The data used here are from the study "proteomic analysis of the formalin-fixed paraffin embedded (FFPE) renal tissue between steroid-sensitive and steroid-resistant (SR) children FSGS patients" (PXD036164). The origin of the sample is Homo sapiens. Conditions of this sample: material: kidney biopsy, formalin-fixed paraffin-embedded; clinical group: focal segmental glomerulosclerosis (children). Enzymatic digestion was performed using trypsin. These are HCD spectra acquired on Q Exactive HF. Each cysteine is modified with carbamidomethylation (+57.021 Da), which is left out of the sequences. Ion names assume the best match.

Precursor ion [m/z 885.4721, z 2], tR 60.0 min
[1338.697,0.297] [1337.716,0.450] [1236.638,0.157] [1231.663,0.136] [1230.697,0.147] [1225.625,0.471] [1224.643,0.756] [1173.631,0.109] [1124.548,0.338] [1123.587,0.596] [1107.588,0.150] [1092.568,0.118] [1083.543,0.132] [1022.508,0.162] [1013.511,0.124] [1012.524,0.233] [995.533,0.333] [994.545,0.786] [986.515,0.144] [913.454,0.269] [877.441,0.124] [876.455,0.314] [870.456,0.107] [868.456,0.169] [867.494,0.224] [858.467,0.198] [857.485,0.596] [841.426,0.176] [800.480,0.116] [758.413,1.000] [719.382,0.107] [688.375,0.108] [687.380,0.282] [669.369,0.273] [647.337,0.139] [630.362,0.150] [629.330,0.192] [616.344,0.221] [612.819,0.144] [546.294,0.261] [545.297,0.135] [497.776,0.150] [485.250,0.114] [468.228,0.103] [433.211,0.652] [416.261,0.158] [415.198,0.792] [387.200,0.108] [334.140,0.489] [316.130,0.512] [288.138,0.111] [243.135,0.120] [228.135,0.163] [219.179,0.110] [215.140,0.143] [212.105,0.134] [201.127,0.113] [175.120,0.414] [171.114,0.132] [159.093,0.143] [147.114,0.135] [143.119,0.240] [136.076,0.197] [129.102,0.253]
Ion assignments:
m/z 175.120: y1
m/z 416.261: y4
m/z 545.297: y5
m/z 616.344: y6
m/z 687.380: y7
m/z 758.413: y8
m/z 857.485: y9
m/z 994.545: y10
m/z 497.776: y10 2+
m/z 1123.587: y11
m/z 1224.643: y12
m/z 612.819: y12 2+
m/z 1337.716: y13
m/z 669.369: y13 2+
m/z 334.140: b3
m/z 433.211: b4
m/z 546.294: b5
m/z 647.337: b6
m/z 913.454: b8
m/z 1012.524: b9
m/z 1083.543: b10
m/z 1225.625: b12
m/z 316.130: b3-H2O
m/z 415.198: b4-H2O
m/z 629.330: b6-H2O
m/z 876.455: precursor-H2O 2+
m/z 143.119: internal VA-CO
m/z 171.114: internal VA
m/z 215.140: internal LT
m/z 243.135: internal EL
ID: (fo)-FGTVLTEHVAAAELGAR
Match confidence: 85%
Mass error: +10.6 ppm
Protein's organism: Homo sapiens